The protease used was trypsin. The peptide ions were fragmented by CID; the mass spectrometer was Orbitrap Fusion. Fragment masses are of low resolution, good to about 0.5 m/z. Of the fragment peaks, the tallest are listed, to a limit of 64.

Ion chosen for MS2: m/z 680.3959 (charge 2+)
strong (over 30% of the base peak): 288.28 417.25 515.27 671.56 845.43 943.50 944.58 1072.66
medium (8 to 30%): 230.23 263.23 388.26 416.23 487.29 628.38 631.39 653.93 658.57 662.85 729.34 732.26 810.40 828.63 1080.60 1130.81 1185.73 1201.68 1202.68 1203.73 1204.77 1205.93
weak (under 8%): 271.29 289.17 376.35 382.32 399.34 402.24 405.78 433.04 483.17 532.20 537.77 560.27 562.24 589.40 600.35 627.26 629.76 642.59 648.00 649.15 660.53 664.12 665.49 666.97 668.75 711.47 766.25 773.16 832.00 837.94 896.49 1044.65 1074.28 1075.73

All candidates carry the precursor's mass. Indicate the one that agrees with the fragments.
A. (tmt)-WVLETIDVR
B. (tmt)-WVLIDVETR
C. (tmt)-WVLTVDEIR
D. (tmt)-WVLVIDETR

Answer: C, (tmt)-WVLTVDEIR. Matched fragment ions of the b and y series: 7 for A, 7 for B, 14 for C and 7 for D.

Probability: 0.99
Peak annotations: 288.28: y2 | 417.25: y3 | 532.20: y4 | 631.39: y5 | 732.26: y6 | 845.43: y7 | 416.23: b1 | 515.27: b2 | 628.38: b3 | 729.34: b4 | 828.63: b5 | 943.50: b6 | 1072.66: b7 | 1185.73: b8 | 271.29: y2-NH3 | 399.34: y3-H2O | 711.47: b4-H2O | 810.40: b5-H2O | 388.26: a1 | 487.29: a2 | 600.35: a3 | 1044.65: a7 | 671.56: precursor-H2O^2